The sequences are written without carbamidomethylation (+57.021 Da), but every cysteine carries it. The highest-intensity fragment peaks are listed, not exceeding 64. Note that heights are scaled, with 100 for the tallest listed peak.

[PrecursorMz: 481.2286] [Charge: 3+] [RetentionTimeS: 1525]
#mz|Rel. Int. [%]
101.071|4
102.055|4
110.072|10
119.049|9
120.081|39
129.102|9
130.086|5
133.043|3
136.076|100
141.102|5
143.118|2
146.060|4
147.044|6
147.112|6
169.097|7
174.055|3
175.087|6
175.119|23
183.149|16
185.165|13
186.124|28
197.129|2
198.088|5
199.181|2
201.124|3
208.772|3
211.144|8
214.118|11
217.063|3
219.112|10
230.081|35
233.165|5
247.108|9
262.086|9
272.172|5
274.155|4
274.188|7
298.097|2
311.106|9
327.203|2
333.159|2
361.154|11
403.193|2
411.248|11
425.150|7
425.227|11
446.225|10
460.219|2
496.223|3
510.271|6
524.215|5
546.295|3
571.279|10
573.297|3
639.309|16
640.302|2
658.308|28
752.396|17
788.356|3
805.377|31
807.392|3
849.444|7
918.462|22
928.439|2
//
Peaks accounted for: 175.119 -> y1 +R, 274.188 -> y2 +V, 411.248 -> y3 +H, 571.279 -> y4 +C, 658.308 -> y5 +S, 805.377 -> y6 +F, 403.193 -> y6++, 918.462 -> y7 +L, 311.106 -> b2 +YM(+15.99), 425.150 -> b3 +N, 524.215 -> b4 +V, 640.302 -> y5-H2O, 788.356 -> y6-NH3, 247.108 -> b2-CH4SO, 361.154 -> b3-CH4SO, 460.219 -> b4-CH4SO, 496.223 -> a4, 186.124 -> int NV-CO, 214.118 -> int NV, 262.086 -> int M(+15.99)N, 298.097 -> int CH, 327.203 -> int NVL, 110.072 -> imm(H), 120.081 -> imm(F), 133.043 -> imm(C(cam)), 136.076 -> imm(Y)
Sequence: YM(+15.99)NVLFSCHVR
Confidence: 99%
Modifications: oxidation on M2; Share of listed intensity explained: 60%; Bonds covered: 9 of 10; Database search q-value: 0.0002; From protein: Unconventional myosin-Id (MYO1D, O94832); Residues: 854-864; Protein's organism: Homo sapiens; Stretches of unproven order: Y1-M2

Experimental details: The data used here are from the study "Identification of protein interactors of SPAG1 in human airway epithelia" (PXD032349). Origin (species): Homo sapiens. Protease for the digest: trypsin. Spectra from Q Exactive HF, fragmentation method HCD.